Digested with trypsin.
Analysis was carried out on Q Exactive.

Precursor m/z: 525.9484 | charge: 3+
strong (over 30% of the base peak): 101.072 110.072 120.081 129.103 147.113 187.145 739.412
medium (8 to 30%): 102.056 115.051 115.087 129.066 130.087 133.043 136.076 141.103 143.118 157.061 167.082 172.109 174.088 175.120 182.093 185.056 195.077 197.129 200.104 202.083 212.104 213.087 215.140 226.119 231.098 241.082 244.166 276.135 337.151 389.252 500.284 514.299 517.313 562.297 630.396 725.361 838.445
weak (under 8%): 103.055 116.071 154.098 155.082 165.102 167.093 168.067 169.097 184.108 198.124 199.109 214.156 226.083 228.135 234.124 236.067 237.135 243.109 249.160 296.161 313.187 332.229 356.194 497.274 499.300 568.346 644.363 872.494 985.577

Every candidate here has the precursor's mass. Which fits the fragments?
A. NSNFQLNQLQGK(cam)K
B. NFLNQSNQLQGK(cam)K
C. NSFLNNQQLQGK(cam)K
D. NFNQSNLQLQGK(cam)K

Answer: A
The b and y ion matches total 8 for A, 6 for B, 6 for C and 6 for D.

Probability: 90%
Identified fragments: immonium F 120.081 | y_1-18 129.103 | y_1 147.113 | immonium Q 101.072 | y_1-17 130.087 | b_2 202.083 | y_3 389.252 | a_2 174.088 | y_4 517.313 | y_5 630.396 | b_2-17 185.056 | y_4-17 500.284 | int. QLN 356.194 | y_7 872.494 | y_4-18 499.300 | y_8 985.577 | y_2 332.229